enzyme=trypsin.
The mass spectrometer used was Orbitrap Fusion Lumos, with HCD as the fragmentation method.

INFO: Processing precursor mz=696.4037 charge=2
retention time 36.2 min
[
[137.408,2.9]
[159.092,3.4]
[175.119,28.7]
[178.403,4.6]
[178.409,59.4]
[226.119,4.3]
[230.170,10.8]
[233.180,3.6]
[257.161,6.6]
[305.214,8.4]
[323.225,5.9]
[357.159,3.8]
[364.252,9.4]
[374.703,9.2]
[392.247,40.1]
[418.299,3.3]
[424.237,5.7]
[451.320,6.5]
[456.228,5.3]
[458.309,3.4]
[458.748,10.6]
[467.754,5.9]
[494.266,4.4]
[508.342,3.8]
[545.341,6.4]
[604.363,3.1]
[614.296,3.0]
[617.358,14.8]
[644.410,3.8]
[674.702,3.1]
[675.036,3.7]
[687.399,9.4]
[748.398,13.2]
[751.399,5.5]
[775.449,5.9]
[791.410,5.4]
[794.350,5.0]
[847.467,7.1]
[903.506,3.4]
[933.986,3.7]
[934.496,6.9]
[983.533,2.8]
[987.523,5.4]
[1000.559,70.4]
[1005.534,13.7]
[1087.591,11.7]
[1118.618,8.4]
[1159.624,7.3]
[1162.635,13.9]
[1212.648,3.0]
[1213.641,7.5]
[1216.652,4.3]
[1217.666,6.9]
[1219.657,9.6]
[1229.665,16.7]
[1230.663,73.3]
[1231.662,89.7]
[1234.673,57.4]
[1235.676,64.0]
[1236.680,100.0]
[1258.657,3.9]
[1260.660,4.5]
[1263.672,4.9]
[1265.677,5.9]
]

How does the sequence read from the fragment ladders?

The precursor at m/z 696.4037, charge 2+, has a neutral mass of 1390.793 Da.

y-ion series, C-terminus onward, starting at 19.018 (water plus a proton):
y1 175.119: +156.101 = R
y(n) 458.309: +283.190 = a gap of unknown composition
y(n) 545.341: +87.032 = S
y(n) 644.410: +99.069 = V
y(n) 775.449: +131.039 = M
y(n) 903.506: +128.057 = Q
y(n) 1000.559: +97.053 = P
Gap from the last y ion to MH+: 391.24 = S with the terminal +304.21

From the N-terminus, the b series, with one proton (1.007) as its origin:
b1 392.247: +391.240 = S with the terminal +304.21
b3 617.358: +225.111 = a gap consistent with P + Q
b4 748.398: +131.040 = M
b5 847.467: +99.069 = V
b6 934.496: +87.029 = S
b7 1005.534: +71.038 = A
b8 1118.618: +113.084 = L/I
From the final b ion to the full peptide (MH+, water subtracted): 255.17 = a gap consistent with R + V

b 1118.618 plus y 175.119 differs from the neutral mass plus two protons by 99.07 = V

Matched peptide: [TMTpro]-SPQMVSAIVR. Calculated mass: 1390.793 Da. Telling L from I takes more than these masses.

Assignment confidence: near certain
Peak identities:
175.119,y(1) +R
458.309,y(4) +AIV
545.341,y(5) +S
644.410,y(6) +V
775.449,y(7) +M
903.506,y(8) +Q
1000.559,y(9) +P
392.247,b(1) +[TMTpro]-S
617.358,b(3) +PQ
748.398,b(4) +M
847.467,b(5) +V
934.496,b(6) +S
1005.534,b(7) +A
1118.618,b(8) +I
257.161,y(2)-NH3
983.533,y(9)-NH3
987.523,b(7)-H2O
364.252,a(1)
687.399,prec-H2O²⁺
357.159,PQM internal
456.228,PQMV internal
614.296,PQMVSA internal
305.214,whole tag